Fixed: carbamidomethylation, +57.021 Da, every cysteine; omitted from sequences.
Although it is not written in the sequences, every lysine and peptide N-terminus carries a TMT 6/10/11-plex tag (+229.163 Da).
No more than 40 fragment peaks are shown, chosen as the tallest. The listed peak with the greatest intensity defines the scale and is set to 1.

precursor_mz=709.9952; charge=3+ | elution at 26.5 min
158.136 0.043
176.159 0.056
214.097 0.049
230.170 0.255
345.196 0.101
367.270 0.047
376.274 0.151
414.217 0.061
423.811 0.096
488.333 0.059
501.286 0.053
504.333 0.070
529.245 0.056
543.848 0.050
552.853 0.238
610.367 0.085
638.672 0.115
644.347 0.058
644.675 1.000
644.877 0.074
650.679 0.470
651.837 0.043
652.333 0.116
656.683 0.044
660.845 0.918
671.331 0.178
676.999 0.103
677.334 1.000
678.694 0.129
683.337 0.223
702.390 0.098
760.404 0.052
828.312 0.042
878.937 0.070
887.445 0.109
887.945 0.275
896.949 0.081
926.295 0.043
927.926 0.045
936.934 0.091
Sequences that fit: {"DS[Phospho]DDS[Phospho]DEEIKK": "99%"}
PTMs: phosphorylation on S2 and phosphorylation on S5 | Theoretical neutral mass: 2126.9630 Da | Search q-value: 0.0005 | Precursor neutral mass: 2126.964 Da | Order not shown by the fragments: S2-S5
Ion assignments: y1 = 376.274, y2(2+) = 367.270, y3(2+) = 423.811, y4(2+) = 488.333, y5(2+) = 552.853, y6(2+) = 610.367, b1 = 345.196, y5-18(2+) = 543.848, y7-98(2+) = 644.877, y8-98(2+) = 702.390, b2-98 = 414.217, b3-98 = 529.245, b6-98 = 926.295, parent-98(3+) = 677.334, whole tag = 230.170

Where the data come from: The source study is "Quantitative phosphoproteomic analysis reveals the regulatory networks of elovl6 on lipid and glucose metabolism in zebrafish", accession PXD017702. In terms of species, the sample is from Danio rerio. The sample: material: liver; extract: IMAC phosphopeptide enrichment; tmt mix: wild type and elovl6 knockout livers. The digesting enzyme was trypsin. The fragmentation method was HCD, and the measurements were made on Q Exactive Plus.